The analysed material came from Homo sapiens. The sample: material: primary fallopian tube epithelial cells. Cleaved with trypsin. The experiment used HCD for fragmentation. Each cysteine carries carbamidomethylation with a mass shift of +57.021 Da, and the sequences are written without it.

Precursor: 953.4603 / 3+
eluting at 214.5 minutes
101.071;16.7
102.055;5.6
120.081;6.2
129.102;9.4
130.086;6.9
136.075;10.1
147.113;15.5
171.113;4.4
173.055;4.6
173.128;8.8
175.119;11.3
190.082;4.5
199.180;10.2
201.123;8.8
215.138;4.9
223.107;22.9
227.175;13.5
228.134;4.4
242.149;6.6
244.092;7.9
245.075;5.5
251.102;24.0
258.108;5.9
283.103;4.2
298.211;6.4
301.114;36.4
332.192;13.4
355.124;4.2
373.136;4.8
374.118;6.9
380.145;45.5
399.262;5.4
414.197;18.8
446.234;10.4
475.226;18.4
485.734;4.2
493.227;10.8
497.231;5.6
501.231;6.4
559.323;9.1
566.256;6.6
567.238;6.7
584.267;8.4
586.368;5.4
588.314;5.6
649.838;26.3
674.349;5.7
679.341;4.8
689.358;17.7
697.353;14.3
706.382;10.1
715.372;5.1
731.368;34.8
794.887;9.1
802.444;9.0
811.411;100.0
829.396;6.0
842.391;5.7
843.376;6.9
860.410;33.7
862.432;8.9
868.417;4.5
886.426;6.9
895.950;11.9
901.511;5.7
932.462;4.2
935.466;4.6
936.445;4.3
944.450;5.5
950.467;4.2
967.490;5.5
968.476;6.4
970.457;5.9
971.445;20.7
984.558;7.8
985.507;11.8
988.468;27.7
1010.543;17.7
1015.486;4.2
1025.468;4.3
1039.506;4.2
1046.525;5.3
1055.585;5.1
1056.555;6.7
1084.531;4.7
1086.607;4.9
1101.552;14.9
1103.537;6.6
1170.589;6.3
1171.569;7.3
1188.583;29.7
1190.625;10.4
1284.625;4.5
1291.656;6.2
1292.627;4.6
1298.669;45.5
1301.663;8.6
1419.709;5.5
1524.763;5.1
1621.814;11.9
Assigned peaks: 101.07 [imm(Q)]; 102.06 [imm(E)]; 129.10 [y1-H2O]; 130.09 [y1-NH3]; 147.11 [y1]; 173.06 [b2]; 228.13 [int GVA]; 283.10 [b3-H2O]; 301.11 [b3]; 332.19 [y3]; 355.12 [int EQD-H2O]; 373.14 [int EQD]; 414.20 [b4]; 446.23 [y4]; 485.73 [y9-H2O^2+]; 501.23 [b5]; 559.32 [y5]; 584.27 [b6-H2O]; 674.35 [y6]; 697.35 [b7-H2O]; 731.37 [y7]; 829.40 [b8]; 842.39 [y8-H2O]; 843.38 [y8-NH3]; 860.41 [y8]; 868.42 [b9-H2O]; 886.43 [b9]; 967.49 [b10-H2O]; 968.48 [b10-NH3]; 970.46 [y9-H2O]; 971.45 [y9-NH3]; 988.47 [y9]; 1015.49 [y19^2+]; 1039.51 [b11-NH3]; 1084.53 [y10-NH3]; 1101.55 [y10]; 1188.58 [y11]; 1301.66 [y12]
Best match: N[Deamidated]GQLSTINGVAEQDELSLQEGDLNGQK
Match confidence: secure, 98%
Runners-up: -
PTMs: deamidation on N1; Elemental formula: C117H192N34O49; Calculated mass: 2857.3577 Da; Error: +0.5 ppm; Explained intensity: 39%; Cleavages seen: 17 of 26; From protein: A-kinase anchor protein 12 (AKAP12, Q02952); Location: 59-85; Organism: Homo sapiens; Residues whose order the peaks leave open: N1-G2, T6-N8, V10-E15, G25-Q26